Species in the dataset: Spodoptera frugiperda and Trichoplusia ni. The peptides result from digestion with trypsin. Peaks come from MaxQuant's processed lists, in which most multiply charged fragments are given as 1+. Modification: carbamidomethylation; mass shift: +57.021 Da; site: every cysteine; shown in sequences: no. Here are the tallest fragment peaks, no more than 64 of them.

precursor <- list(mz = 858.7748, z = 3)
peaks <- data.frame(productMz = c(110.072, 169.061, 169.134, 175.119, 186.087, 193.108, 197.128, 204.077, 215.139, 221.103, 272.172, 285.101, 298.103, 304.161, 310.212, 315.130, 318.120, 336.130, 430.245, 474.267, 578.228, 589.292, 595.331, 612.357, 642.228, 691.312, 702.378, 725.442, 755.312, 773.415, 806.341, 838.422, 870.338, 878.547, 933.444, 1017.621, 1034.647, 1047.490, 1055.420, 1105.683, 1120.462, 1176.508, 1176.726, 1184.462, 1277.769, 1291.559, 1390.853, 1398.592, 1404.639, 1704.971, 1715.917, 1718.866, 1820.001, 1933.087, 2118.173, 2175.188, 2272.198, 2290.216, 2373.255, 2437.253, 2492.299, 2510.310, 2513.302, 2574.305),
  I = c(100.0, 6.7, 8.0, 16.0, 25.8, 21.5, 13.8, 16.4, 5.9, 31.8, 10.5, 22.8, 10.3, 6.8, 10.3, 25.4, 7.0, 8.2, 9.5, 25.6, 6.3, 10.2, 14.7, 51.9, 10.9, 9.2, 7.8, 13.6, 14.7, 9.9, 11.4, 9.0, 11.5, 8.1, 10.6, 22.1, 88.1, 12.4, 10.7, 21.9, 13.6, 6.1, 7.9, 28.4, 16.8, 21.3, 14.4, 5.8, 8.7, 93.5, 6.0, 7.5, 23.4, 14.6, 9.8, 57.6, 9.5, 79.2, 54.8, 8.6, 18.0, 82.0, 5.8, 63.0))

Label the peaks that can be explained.
110.072 imm(H), 169.134 int(PV-CO), 175.119 y1, 186.087 int(GQ), 197.128 int(PV), 215.139 int(IT), 221.103 b2-CH4SO, 272.172 y2, 285.101 b2, 310.212 int(PVL), 315.130 int(GQE), 336.130 b3-CH4SO, 578.228 b6-CH4SO, 595.331 y5-NH3, 612.357 y5, 642.228 b6, 691.312 b7-CH4SO, 725.442 y6, 755.312 b7, 806.341 b8-CH4SO, 870.338 b8, 1017.621 y9-NH3, 1034.647 y9, 1055.420 b10, 1105.683 y10, 1120.462 b11-CH4SO, 1176.726 y11, 1184.462 b11, 1277.769 y12, 1390.853 y13, 1398.592 b13, 1704.971 y16, 1820.001 y17, 1933.087 y18, 2118.173 y20, 2175.188 y21, 2272.198 y22-H2O, 2290.216 y22, 2373.255 y23-CH4SO, 2437.253 y23, 2574.305 parent

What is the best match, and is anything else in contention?
HM[+15.9949]DGGQIDGQEITAAPVLIPSRPR
Confidence: 0.99

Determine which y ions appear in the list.
y1, y2, y5, y6, y9, y10, y11, y12, y13, y16, y17, y18, y20, y21, y22 and y23.